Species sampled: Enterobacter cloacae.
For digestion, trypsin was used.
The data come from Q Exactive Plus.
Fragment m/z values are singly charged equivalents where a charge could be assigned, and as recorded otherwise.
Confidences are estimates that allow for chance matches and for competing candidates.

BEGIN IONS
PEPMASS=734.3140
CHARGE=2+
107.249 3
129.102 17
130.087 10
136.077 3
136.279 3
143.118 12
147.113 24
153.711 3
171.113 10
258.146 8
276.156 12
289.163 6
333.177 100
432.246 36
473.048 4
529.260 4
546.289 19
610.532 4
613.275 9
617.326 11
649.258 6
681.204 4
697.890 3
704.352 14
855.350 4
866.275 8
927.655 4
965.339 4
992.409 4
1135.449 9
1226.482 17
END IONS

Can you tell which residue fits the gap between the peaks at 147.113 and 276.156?
The gap amounts to 129.043; the matching residue is glutamate (E) at residue mass 129.043.

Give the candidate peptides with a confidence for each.
1. GIASM[+15.9949]HC[+47.9847]SANVGEK (probable)

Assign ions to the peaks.
m/z 129.10: y1-18
m/z 130.09: y1-17
m/z 143.12: a2
m/z 147.11: y1
m/z 171.11: b2
m/z 258.15: y2-18
m/z 276.16: y2
m/z 333.18: y3
m/z 432.25: y4
m/z 529.26: y5-17
m/z 546.29: y5
m/z 613.28: b6
m/z 617.33: y6
m/z 649.26: y12^2
m/z 704.35: y7
m/z 855.35: y8
m/z 992.41: y9
m/z 1135.45: b11
m/z 1226.48: y11

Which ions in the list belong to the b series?
b2, b6 and b11.

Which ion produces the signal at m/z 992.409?
m/z 992.409 corresponds to y9, i.e. the last 9 residues (HCSANVGEK), charge 1+.

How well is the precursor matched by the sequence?
Expected m/z 734.3138; deviation +0.3 ppm.